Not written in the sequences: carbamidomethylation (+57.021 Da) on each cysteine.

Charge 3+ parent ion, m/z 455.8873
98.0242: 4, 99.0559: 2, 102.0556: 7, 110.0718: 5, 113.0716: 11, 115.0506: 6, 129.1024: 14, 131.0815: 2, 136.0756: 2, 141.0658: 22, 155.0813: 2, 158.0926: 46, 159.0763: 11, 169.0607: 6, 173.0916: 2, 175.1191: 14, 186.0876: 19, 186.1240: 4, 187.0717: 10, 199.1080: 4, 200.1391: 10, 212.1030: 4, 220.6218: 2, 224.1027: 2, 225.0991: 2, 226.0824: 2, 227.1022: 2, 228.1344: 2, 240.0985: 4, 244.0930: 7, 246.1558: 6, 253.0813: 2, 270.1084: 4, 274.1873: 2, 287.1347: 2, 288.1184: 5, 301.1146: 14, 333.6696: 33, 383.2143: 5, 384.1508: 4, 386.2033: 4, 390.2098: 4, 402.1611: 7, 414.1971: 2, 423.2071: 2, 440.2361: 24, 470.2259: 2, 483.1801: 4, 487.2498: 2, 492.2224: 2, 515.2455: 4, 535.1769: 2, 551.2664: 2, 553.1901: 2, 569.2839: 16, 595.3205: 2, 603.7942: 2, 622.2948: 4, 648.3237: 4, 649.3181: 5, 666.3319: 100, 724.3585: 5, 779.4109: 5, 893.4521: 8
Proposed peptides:
  NATGENLPEGHAR (prob. 0.99)
Calculated mass: 1364.6433 Da; Explained intensity: 81%; Bond coverage: 10 of 12; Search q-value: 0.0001; Protein match: Uncharacterized protein (MXAN_1148, Q1DD65); Taxon: Myxococcus xanthus; Observed mass: 1364.640 Da; Residues whose order the peaks leave open: N1-A2, G4-E5
What each peak is: Imm-E 102.06; Imm-H 110.07; internal TG-CO 131.08; internal TG-H2O 141.07; internal AT-H2O 155.08; a2 158.09; internal TG 159.08; b2-NH3 169.06; internal AT 173.09; y1 175.12; b2 186.09; internal GE 187.07; internal PE-CO 199.11; internal NL-CO 200.14; y4^2 220.62; internal EN-H2O 226.08; internal PE 227.10; internal NL 228.13; internal EN 244.09; y2 246.16; b3-NH3 270.11; b3 287.13; internal TGE 288.12; internal GEN 301.11; y6^2 333.67; y3 383.21; y7^2 390.21; internal TGEN 402.16; internal GENL 414.20; y4-NH3 423.21; y4 440.24; internal PEGHA 492.22; y5-H2O 551.27; y5 569.28; y6-H2O 648.32; y6 666.33; y7 779.41; y8 893.45

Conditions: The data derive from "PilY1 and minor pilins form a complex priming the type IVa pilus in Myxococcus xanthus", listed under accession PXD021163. The sample originates from Myxococcus xanthus DK 1622. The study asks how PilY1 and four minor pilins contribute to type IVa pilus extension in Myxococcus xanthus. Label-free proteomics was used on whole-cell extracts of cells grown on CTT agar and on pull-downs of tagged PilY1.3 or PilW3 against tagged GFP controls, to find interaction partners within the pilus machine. Sample details: strain: DK1622 derivative. Protease for the digest: trypsin. Instrument of acquisition: Q Exactive.